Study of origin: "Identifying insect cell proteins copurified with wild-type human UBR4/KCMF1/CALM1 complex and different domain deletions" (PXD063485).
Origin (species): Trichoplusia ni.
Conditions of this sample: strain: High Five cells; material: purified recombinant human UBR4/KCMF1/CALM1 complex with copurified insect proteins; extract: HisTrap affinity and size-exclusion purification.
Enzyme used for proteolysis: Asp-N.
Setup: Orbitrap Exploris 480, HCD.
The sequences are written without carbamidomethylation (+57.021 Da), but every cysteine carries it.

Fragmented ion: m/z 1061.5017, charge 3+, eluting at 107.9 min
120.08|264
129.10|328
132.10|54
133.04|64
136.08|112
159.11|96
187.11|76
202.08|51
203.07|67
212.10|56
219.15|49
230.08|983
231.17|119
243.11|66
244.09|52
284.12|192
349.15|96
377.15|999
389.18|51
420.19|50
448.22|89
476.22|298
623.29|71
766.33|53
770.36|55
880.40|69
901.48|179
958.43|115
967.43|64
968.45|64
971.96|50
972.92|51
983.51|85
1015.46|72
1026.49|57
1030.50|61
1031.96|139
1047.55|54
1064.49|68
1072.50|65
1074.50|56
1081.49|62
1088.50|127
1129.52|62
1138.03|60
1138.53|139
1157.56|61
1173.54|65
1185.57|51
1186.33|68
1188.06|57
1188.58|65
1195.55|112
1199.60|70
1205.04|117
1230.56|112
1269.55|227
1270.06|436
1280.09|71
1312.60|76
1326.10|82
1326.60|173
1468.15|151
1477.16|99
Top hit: DNFVFGQSGAGNNWAKGHYTEGAELVDSVL (0.90)
Modified residues: none
Formula: C141H204N38O47
Calculated monoisotopic mass: 3181.4741 Da
Mass error: +2.9 ppm
Bond coverage: 10 of 29
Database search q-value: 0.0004
Precursor neutral mass: 3181.483 Da
Residues the ladder does not order: D1-N2, G6-Q7, S8-A23, V26-S28
Peak assignments:
m/z 120.08: F immonium
m/z 132.10: y1
m/z 136.08: Y immonium
m/z 159.11: int. SV-CO
m/z 187.11: int. SV
m/z 202.08: a2
m/z 203.07: int. DS
m/z 230.08: b2
m/z 231.17: y2
m/z 243.11: int. AGN
m/z 349.15: a3
m/z 377.15: b3
m/z 420.19: int. FGQS
m/z 448.22: a4
m/z 476.22: b4
m/z 623.29: b5
m/z 1188.06: y23^2+
m/z 1205.04: b23^2+
m/z 1269.55: b24^2+
m/z 1270.06: b24^2+ iso1
m/z 1326.10: b25^2+
m/z 1326.60: b25^2+ iso1
m/z 1468.15: b28-NH3^2+